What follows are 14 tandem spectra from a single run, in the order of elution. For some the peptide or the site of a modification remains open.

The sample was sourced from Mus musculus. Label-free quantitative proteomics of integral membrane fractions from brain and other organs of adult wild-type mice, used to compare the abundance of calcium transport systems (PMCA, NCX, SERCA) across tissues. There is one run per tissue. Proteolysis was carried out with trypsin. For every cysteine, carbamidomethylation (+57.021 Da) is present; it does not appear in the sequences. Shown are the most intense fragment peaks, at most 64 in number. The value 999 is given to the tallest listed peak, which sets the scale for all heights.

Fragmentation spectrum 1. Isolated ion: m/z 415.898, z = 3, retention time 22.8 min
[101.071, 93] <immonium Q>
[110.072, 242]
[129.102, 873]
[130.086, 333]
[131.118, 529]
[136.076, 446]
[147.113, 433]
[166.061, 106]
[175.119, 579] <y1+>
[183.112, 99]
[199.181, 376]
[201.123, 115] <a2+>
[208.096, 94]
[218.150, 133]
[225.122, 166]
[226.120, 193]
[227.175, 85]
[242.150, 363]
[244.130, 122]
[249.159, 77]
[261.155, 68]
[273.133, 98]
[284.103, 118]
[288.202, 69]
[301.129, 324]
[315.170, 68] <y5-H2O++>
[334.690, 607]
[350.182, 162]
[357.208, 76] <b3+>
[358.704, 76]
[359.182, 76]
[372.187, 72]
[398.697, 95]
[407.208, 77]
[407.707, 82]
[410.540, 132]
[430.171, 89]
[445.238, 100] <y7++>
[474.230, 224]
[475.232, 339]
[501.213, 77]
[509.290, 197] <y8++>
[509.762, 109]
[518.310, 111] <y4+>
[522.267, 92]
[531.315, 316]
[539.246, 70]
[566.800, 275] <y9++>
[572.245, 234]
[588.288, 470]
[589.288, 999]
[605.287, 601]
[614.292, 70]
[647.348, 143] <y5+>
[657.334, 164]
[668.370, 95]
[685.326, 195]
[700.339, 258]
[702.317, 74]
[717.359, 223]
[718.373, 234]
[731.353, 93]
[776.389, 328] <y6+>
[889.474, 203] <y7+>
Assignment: LDKIEESQKR, 99%
Matched intensity: 16%; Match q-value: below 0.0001; Protein match: Protein FAM81A (Fam81a, Q3UXZ6); Neutral mass: 1244.672 Da

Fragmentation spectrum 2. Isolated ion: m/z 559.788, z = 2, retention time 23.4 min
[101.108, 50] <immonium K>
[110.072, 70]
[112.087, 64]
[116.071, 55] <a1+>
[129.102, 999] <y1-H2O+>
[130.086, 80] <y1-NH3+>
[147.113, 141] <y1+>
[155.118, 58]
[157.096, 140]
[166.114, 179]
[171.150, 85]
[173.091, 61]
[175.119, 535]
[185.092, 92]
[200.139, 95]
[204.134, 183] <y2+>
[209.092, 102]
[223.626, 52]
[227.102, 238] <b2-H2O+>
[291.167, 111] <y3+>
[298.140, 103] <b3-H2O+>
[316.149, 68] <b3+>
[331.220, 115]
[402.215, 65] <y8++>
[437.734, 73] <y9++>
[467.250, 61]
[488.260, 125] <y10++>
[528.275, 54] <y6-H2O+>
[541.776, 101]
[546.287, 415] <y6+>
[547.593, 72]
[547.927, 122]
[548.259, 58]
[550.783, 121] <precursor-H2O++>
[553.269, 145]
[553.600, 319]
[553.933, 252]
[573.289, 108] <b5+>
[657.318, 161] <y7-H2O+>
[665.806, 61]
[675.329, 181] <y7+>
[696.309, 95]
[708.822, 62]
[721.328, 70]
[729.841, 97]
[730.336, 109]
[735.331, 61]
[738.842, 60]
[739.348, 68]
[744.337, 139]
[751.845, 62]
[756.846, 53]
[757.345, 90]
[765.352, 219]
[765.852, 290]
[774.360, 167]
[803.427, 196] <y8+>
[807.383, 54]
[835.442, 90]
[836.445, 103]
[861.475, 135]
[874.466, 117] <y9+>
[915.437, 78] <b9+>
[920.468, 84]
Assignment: (ac)-TTAKEPSASGK, 99%
Matched intensity: 43%; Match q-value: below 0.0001; Protein match: A-type potassium channel modulatory protein DPP6 (Dpp6, Q80VM5); Neutral mass: 1117.561 Da

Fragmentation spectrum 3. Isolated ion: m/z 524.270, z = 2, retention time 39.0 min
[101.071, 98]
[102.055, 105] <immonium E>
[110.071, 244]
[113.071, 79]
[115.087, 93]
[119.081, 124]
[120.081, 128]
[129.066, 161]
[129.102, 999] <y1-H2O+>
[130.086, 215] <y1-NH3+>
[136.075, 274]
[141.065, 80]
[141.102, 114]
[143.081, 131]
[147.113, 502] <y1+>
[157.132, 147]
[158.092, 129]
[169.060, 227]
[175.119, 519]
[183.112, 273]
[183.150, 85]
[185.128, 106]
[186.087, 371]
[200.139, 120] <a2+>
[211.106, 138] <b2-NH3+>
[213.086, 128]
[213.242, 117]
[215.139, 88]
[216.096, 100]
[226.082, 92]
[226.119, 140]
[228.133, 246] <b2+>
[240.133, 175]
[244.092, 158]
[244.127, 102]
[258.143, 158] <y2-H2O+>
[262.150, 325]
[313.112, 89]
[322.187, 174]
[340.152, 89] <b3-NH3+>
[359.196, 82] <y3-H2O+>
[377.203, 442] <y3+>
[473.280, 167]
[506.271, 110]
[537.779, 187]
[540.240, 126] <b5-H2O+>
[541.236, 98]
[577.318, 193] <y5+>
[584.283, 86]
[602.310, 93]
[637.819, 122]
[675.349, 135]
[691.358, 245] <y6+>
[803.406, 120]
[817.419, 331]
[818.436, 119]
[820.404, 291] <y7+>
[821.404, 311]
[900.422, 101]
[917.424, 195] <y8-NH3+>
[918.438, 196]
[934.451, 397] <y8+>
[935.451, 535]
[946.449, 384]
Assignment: INENSITEK, 99%
Matched intensity: 36%; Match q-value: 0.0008; Protein match: Sodium channel protein type 1 subunit alpha (Scn1a, A2APX8); Neutral mass: 1046.525 Da

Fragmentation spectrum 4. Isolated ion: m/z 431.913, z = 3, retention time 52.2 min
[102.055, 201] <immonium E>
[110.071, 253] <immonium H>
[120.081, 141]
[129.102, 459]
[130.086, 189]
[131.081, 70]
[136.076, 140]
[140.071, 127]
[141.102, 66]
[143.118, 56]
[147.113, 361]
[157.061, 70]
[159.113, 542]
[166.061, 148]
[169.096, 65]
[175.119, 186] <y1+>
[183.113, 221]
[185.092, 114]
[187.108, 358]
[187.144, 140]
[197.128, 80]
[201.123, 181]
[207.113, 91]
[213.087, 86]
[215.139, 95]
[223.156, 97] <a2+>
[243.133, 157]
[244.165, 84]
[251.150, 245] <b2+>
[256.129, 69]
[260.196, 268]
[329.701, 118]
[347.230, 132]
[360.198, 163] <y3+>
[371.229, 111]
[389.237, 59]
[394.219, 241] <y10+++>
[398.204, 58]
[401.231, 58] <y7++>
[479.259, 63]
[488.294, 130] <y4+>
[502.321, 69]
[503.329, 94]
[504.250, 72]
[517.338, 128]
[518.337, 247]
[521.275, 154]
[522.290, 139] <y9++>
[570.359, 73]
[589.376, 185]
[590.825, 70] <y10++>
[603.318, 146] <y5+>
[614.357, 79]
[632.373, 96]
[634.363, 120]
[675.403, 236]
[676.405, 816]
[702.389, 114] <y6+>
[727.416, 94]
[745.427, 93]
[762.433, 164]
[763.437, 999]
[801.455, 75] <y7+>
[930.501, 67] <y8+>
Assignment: IHLEVVDKANR, 99%
Matched intensity: 20%; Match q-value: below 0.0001; Protein match: Sodium channel regulatory subunit beta-1 (Scn1b, P97952); Neutral mass: 1292.717 Da

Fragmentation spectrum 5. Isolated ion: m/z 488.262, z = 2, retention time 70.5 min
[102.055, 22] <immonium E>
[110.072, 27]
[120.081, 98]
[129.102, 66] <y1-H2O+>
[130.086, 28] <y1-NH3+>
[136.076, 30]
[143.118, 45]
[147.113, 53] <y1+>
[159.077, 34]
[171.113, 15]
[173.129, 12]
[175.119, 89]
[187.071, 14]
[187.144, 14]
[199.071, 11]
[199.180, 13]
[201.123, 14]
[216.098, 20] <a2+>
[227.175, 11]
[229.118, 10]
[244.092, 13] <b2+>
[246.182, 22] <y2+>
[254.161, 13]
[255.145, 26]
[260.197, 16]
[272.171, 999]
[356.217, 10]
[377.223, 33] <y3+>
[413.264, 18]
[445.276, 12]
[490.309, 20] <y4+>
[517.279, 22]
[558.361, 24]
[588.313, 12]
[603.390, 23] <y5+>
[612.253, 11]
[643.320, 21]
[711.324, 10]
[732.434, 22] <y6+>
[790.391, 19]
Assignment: NEELIMVK, 90%
Matched intensity: 16%; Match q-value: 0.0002; Protein match: Proline-rich transmembrane protein 3 (Prrt3, Q6PE13); Neutral mass: 974.509 Da

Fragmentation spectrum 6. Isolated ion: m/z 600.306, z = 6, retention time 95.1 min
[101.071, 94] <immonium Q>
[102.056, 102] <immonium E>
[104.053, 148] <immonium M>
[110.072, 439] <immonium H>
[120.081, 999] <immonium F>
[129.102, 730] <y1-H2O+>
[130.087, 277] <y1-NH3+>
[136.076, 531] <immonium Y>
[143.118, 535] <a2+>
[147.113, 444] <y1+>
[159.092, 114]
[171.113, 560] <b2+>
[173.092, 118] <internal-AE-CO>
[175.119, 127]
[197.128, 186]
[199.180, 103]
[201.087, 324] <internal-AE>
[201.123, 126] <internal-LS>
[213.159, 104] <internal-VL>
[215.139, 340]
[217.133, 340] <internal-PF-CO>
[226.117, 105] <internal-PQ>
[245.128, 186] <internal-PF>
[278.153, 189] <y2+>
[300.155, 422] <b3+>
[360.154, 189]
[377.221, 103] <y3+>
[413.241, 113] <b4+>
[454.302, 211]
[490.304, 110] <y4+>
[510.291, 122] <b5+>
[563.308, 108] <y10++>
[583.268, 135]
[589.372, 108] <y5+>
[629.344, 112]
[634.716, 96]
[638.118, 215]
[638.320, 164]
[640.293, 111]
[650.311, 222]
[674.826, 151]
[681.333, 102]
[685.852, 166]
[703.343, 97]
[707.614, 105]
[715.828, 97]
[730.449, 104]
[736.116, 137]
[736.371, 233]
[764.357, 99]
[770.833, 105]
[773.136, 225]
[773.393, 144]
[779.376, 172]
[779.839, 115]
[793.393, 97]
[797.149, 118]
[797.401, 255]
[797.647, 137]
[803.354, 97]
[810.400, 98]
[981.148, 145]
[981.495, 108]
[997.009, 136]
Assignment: VAEIPFNSTNKYQLSIHEREDSPQSHVLVMK, 90%
Matched intensity: 57%; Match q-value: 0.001; Protein match: Sodium/potassium-transporting ATPase subunit alpha-2 (Atp1a2, Q6PIE5); Neutral mass: 3595.792 Da

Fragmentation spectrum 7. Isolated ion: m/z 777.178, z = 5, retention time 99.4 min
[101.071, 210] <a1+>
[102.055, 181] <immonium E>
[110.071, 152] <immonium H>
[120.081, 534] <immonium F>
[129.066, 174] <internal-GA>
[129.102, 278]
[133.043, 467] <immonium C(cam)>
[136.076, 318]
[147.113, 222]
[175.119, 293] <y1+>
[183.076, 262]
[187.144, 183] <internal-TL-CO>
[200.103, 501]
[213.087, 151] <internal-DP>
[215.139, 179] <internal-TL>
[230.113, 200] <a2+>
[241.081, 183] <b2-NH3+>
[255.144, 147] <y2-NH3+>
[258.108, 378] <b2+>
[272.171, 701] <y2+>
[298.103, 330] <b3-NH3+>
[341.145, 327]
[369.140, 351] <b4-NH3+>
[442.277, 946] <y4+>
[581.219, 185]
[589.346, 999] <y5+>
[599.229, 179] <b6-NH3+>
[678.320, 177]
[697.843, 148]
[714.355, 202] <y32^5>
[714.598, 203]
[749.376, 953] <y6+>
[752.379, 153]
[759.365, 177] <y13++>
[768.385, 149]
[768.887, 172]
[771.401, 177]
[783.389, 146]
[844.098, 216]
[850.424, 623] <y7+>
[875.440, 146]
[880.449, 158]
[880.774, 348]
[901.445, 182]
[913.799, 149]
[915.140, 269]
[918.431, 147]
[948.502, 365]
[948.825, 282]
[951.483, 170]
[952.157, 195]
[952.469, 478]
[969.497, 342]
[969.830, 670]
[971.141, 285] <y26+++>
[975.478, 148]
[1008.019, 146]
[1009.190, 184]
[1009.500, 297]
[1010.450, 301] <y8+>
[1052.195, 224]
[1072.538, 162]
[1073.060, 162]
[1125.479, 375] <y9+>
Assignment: QEGAETLELSADGRPVTTHTRDPPVVDCTCFGLPR, 90%
Matched intensity: 53%; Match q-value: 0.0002; Protein match: Vesicular glutamate transporter 1 (Slc17a7, Q3TXX4); Neutral mass: 3880.854 Da

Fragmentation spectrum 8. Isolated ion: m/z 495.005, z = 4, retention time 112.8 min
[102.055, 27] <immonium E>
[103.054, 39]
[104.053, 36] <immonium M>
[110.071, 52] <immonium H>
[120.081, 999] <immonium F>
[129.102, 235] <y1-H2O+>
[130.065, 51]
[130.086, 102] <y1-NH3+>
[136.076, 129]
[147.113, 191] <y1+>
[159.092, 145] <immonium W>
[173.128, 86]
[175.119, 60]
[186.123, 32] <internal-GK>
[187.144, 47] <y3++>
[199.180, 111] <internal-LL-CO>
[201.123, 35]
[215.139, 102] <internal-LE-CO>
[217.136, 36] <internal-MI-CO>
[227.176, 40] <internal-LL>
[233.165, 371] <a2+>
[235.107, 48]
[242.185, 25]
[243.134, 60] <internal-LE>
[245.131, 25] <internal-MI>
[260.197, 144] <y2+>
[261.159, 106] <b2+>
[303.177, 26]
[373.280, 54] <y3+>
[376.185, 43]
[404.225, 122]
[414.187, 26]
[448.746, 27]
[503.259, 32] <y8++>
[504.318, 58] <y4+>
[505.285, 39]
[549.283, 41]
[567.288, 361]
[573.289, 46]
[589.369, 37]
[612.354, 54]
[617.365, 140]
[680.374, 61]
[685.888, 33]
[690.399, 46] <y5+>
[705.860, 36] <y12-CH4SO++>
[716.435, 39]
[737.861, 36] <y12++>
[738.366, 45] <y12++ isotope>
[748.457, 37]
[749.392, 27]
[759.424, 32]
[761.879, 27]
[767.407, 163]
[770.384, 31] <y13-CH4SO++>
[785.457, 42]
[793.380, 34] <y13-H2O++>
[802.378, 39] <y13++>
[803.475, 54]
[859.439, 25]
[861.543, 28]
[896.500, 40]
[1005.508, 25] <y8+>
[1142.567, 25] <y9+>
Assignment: FLLEM(ox)GKHDEAWMILK, 99%
Matched intensity: 62%; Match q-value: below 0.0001; Protein match: Synaptic vesicle glycoprotein 2B (Sv2b, Q8BG39); Neutral mass: 1975.991 Da
Further peaks fit a co-eluting peptide: KLDFLVSIYTQR (3+), giving y1+ 175.119, b2+ 242.185, y2+ 303.177, y3+ 404.225, y4+ 567.288, b5+ 617.365, y5+ 680.374, b6+ 716.435, y6+ 767.407

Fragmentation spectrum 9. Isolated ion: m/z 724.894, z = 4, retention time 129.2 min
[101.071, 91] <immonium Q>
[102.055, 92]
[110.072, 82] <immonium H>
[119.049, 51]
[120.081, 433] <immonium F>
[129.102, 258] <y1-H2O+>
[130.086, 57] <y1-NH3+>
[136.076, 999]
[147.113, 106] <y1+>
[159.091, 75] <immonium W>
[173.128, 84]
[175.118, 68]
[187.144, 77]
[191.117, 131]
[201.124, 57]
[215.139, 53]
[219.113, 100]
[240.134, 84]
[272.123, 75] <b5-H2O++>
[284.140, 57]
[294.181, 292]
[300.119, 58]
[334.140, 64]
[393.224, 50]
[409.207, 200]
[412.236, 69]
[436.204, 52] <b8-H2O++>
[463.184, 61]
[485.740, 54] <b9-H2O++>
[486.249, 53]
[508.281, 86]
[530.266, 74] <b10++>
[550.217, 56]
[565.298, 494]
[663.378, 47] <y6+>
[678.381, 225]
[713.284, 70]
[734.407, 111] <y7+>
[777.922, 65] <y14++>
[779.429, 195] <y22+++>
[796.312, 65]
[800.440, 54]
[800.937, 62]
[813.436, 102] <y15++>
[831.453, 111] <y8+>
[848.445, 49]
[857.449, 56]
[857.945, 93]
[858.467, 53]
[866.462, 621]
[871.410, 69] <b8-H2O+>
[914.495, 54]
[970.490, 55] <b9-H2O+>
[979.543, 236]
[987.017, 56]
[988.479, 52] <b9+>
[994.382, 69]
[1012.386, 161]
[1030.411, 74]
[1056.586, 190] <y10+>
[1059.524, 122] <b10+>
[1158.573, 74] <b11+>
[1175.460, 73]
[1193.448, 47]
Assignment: (pyro)-QHTPNLQSVAVLASPWKPQPAGAFQLK, 90%
Matched intensity: 32%; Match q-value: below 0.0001; Neutral mass: 2895.547 Da
Further peaks fit a co-eluting peptide: FADDTYTESYISTIGVDFK (3+), giving b2+ 219.113, y2+ 294.181, b3+ 334.140, y3+ 409.207, y5+ 565.298, y6+ 678.381, y8+ 866.462, y9+ 979.543, b10+ 1193.448

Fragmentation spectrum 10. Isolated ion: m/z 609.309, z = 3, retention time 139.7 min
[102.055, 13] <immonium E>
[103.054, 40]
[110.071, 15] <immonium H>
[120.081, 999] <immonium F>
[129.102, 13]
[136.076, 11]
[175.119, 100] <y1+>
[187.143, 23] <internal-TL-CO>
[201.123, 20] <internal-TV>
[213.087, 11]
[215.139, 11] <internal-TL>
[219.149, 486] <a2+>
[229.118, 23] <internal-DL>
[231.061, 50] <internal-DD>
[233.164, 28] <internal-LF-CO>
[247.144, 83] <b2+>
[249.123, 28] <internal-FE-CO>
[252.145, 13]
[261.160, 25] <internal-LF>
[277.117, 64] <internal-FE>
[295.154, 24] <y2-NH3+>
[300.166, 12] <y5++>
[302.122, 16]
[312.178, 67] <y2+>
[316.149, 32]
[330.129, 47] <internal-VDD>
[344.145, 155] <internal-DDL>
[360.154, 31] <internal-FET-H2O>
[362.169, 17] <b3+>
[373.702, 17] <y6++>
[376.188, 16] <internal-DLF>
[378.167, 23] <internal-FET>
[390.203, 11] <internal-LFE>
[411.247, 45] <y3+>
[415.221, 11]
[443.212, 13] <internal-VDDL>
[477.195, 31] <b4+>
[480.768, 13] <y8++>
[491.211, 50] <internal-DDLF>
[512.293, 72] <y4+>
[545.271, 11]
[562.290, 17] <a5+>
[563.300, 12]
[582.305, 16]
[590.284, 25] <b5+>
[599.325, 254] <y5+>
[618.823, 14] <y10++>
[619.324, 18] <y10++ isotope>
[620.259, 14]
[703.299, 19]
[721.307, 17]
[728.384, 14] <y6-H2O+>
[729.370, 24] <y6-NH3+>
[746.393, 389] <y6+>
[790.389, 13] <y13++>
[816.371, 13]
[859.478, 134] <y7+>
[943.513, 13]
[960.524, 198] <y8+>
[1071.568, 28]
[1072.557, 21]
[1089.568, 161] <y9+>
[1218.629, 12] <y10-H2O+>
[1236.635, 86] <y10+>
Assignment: FVDDLFETLFSTVHR, 99%
Matched intensity: 93%; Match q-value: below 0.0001; Protein match: Plexin-A2 (Plxna2, P70207); Neutral mass: 1824.905 Da

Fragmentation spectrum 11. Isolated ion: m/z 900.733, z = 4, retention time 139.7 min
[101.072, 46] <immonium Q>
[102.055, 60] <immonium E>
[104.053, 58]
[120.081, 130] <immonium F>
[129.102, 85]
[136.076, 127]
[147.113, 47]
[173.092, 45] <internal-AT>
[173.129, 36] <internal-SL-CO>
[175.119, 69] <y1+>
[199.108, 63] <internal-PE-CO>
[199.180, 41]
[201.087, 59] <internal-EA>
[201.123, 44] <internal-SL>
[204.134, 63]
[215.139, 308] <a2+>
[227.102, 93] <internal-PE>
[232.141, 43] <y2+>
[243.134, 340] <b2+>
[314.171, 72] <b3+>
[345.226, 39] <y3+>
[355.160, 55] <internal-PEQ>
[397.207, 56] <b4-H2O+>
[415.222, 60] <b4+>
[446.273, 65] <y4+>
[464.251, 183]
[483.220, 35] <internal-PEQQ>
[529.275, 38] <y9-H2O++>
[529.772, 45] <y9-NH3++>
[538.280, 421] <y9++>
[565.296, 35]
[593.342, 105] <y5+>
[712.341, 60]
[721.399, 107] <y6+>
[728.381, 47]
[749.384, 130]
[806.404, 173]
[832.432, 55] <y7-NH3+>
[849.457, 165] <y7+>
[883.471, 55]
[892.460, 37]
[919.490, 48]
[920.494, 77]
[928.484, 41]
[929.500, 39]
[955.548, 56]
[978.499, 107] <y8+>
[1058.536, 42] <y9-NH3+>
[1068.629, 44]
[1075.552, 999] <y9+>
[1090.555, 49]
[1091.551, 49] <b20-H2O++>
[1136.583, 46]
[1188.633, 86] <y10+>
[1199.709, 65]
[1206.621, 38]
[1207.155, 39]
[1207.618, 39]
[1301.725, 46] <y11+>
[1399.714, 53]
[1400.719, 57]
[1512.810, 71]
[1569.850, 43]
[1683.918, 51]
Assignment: IEATLDSLGISDELKEKLEDVLIPEQQFTLGR, 90%
Matched intensity: 67%; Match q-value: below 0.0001; Protein match: Tyrosine-protein kinase receptor TYRO3 (Tyro3, P55144); Neutral mass: 3598.903 Da

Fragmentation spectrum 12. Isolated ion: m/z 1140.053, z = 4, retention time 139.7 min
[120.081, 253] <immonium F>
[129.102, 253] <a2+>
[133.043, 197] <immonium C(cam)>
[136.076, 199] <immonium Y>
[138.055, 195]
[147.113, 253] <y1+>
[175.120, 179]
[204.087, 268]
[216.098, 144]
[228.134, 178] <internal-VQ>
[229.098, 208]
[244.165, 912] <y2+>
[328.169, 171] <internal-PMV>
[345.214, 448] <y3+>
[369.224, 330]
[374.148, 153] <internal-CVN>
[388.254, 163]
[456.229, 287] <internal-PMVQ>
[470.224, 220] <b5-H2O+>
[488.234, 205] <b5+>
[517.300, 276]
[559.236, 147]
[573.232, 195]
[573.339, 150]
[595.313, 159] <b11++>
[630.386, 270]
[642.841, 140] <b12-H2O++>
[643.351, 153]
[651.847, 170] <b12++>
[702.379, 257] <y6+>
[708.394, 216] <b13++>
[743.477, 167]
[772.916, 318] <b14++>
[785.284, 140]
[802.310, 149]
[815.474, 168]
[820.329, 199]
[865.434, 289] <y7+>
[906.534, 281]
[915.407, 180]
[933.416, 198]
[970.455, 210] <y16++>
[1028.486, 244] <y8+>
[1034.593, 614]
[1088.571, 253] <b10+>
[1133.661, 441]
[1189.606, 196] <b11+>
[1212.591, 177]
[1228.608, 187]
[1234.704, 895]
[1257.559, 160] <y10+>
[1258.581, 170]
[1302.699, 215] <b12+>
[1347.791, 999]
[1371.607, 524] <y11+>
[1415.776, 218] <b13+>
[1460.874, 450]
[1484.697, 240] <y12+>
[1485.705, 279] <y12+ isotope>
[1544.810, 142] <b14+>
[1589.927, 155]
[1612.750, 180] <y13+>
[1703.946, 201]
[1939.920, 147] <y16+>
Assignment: VGETTPDKLFTLIEVECLGACVNAPMVQINDNYYEDLTPK, 90%
Matched intensity: 50%; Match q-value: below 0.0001; Protein match: NADH dehydrogenase [ubiquinone] flavoprotein 2, mitochondrial (Ndufv2, Q9D6J6); Neutral mass: 4556.183 Da

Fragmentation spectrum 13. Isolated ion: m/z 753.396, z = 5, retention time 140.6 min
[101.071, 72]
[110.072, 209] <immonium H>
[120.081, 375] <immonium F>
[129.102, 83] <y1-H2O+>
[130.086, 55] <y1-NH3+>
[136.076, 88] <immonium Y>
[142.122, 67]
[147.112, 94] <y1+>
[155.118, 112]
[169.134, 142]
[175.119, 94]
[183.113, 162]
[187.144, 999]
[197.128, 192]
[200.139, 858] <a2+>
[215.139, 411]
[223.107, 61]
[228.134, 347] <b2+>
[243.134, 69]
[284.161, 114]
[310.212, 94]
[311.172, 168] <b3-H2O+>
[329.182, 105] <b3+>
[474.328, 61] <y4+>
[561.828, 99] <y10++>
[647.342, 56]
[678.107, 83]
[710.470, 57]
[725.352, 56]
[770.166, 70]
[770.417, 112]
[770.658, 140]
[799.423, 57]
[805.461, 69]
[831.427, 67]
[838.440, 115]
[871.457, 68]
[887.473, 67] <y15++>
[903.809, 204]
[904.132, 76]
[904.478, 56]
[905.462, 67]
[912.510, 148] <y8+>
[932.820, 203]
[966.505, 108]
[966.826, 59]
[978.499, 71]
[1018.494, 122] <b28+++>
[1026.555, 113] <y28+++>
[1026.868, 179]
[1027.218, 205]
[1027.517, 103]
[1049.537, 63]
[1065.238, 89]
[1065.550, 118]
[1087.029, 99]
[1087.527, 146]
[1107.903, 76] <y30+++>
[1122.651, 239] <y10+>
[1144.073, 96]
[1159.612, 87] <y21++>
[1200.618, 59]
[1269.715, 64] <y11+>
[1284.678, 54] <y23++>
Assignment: NLTIEDPVEALHLGTLMAAHGYFFPISDHVLTLK, 90%
Matched intensity: 39%; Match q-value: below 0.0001; Protein match: Regulator of G-protein signaling 7 (Rgs7, O54829); Neutral mass: 3761.944 Da

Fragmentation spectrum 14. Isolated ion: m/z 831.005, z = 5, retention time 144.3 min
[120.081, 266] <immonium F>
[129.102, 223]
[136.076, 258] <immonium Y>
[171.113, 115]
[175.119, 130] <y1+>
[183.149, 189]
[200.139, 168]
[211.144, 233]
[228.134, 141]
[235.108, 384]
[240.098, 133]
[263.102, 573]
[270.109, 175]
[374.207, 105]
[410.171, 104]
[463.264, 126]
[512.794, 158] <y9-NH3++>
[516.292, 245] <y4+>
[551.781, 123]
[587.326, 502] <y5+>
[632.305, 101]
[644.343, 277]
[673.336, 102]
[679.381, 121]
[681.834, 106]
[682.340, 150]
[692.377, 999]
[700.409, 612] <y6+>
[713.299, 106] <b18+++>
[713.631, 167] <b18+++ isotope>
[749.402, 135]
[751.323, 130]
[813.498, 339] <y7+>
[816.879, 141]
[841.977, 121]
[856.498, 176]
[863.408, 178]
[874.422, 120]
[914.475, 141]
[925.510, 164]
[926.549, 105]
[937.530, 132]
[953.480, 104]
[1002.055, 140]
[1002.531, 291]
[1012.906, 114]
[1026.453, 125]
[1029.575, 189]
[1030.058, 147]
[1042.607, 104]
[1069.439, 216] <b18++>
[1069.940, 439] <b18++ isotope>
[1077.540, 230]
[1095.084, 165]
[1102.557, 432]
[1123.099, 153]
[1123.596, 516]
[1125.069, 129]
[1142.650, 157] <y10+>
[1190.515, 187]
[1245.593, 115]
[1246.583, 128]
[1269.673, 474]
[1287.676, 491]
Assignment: SPNKEIYCHMTCATDTNNIQVVFDAVTDIIIANNLR, 60%
Neutral mass: 4149.989 Da